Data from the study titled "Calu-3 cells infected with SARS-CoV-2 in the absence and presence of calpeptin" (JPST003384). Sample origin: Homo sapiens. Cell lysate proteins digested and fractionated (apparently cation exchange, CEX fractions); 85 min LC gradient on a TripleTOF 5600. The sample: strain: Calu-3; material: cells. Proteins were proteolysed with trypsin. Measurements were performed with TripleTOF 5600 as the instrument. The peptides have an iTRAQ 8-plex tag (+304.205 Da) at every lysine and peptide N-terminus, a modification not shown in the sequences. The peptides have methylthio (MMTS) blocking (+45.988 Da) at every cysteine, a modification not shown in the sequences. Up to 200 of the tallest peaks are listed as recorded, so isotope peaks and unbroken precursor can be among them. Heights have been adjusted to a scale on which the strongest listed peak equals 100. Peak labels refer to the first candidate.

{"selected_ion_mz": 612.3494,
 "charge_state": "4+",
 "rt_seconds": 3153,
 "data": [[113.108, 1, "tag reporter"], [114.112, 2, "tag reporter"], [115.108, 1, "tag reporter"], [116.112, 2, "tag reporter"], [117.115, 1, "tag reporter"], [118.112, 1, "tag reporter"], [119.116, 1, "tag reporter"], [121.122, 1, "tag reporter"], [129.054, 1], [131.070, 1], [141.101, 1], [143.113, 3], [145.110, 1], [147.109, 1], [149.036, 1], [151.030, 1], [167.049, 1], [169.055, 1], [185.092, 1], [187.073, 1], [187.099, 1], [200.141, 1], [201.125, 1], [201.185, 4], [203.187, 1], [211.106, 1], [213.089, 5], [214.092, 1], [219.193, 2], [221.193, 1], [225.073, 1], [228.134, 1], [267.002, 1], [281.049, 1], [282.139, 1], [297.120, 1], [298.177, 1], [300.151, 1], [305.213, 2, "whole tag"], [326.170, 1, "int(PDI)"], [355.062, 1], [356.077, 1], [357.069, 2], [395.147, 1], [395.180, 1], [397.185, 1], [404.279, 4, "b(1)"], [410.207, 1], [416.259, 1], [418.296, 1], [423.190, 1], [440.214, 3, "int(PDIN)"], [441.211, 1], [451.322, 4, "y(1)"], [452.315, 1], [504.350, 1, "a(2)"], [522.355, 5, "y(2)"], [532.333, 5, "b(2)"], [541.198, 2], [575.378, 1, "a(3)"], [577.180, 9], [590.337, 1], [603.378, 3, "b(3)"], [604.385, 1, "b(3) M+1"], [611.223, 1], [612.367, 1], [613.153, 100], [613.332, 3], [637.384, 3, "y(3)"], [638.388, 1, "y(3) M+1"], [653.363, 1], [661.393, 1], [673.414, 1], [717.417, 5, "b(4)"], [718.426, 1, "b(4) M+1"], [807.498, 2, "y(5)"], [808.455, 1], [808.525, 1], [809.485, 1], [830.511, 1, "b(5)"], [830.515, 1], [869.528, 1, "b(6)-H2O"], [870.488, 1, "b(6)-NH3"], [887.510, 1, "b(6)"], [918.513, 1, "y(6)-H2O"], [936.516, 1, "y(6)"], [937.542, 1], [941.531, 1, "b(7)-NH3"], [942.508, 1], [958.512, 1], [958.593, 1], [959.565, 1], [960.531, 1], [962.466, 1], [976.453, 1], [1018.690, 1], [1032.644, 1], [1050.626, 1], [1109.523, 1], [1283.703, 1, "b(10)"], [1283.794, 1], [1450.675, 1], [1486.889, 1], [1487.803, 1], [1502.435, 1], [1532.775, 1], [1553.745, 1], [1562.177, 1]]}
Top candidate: VQANLGAPDINIEGLDAK, 99%
Modifications: only the fixed ones
Matched intensity: 24%
Bonds covered: 12 of 17
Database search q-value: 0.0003
Protein's organism: Homo sapiens
Order not fixed by the main ion series: A7-I10, N11-I12, G14-L15